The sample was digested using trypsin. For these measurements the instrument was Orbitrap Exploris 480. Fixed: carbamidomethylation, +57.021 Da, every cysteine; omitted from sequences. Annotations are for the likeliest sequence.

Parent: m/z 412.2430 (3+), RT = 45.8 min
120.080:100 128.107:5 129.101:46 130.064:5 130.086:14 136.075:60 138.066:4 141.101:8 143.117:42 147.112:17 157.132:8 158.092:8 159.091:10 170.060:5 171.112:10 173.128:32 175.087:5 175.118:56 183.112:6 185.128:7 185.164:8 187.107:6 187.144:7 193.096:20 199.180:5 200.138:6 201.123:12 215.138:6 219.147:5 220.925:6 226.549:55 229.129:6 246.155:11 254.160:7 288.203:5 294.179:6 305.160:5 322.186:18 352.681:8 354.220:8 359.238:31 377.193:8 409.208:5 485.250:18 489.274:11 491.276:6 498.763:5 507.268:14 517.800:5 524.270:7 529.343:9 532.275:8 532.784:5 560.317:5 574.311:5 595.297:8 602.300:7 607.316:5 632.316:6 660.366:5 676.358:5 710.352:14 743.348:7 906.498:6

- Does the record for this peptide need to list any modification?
  None.

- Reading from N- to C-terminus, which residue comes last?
  Residue: arginine (R).

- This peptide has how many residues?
  11 residues long.

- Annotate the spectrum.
  175.118  y1
246.155  y2
359.238  y3
529.343  y5
906.498  y8
517.800  y9^2
201.123  b2
158.092  y1-NH3
229.129  y2-NH3
183.112  b2-H2O
173.128  a2
120.080  imm F

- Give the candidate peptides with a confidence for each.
  TVKFETGLLAR
Confidence: confident
Lower-ranked matches: nothing close
Probably co-isolated: GYRPQFYFR (3+, m/z 411.88): y2 322.186, b3 377.193, y3 485.250, b5 602.300, y4 632.316